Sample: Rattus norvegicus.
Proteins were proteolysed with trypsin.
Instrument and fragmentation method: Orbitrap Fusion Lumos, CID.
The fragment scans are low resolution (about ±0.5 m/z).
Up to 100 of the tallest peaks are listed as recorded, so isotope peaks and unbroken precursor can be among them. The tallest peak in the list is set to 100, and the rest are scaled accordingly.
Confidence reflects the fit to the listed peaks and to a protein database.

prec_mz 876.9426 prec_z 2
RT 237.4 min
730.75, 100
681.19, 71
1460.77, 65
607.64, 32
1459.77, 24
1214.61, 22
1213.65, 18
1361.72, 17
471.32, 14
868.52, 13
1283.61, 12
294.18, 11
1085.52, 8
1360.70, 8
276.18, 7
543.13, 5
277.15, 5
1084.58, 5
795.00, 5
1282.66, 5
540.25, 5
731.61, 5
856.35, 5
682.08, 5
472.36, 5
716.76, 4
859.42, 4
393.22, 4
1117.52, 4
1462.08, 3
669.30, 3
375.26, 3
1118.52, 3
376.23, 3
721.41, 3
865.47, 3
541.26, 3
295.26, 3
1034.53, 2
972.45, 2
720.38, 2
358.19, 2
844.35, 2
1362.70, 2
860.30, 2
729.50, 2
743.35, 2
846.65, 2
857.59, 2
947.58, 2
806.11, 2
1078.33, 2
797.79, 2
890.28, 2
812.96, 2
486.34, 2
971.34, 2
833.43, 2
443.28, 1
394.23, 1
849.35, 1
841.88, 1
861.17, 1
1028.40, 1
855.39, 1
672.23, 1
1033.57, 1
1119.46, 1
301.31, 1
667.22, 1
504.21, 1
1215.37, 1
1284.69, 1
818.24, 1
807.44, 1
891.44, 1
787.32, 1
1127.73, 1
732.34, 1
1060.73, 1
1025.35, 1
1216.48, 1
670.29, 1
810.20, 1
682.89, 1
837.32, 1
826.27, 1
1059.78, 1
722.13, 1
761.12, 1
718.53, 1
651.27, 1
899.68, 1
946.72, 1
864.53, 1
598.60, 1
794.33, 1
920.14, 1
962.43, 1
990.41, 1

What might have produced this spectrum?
{"(+229.16)-AGLPC(+57.02)QDLEFVQF": "99%"}

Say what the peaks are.
294.18 is y2, 393.22 is y3, 540.25 is y4, 669.30 is y5, 1282.66 is y10, 358.19 is b2, 471.32 is b3, 856.35 is b6, 1084.58 is b8, 1213.65 is b9, 1360.70 is b10, 1459.77 is b11, 276.18 is y2-H2O, 375.26 is y3-H2O, 472.36 is b3 M+1, 670.29 is y5 M+1

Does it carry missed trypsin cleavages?
None were missed.

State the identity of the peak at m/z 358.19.
Ion b2 is the peak at m/z 358.19: the first 2 residues (AG), charge 1+.

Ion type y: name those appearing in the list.
y2, y3, y4, y5 and y10.